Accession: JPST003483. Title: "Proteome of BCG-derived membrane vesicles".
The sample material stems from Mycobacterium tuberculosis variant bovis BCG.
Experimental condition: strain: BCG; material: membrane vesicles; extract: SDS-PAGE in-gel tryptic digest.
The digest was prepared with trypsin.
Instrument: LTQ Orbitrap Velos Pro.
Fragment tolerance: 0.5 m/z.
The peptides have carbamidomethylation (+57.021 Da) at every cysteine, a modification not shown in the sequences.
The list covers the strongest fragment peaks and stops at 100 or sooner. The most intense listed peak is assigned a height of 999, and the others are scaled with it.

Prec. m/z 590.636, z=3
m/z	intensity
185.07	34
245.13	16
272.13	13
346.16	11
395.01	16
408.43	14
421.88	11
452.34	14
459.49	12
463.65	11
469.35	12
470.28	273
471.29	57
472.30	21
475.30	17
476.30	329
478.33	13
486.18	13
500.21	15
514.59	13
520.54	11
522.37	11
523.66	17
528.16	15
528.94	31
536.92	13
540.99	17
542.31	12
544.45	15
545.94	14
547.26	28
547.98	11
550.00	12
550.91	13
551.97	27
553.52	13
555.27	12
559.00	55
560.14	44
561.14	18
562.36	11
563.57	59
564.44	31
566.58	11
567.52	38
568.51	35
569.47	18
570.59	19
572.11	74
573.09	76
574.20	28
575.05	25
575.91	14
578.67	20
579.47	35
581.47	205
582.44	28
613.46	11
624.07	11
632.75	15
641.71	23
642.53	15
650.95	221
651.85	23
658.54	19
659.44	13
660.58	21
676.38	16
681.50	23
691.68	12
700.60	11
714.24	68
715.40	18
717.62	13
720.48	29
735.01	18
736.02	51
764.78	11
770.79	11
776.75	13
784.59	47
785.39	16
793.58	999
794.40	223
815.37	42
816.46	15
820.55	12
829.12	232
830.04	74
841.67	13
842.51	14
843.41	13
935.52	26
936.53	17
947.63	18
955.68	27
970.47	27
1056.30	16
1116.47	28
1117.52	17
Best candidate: IAN[Deamidated]GEKLDITEDPTPR
Match probability: 98%
Calculated monoisotopic mass: 1768.8843 Da | Explained intensity: 45% | Protein: Biotin-dependent acyl-coenzyme A carboxylase alpha3 subunit (accA3, P96890) | Taxon: Mycobacterium tuberculosis | Observed mass: 1768.886 Da
Fragment matches:
m/z 793.58: y14^2
m/z 470.28: y4
m/z 829.12: y15^2
m/z 650.95: b12^2
m/z 714.24: y6
m/z 471.29: y4 M+1
m/z 736.02: y13^2
m/z 815.37: y7
m/z 185.07: b2
m/z 528.94: b10^2
m/z 578.67: y10^2
m/z 715.40: y6 M+1
m/z 816.46: y7 M+1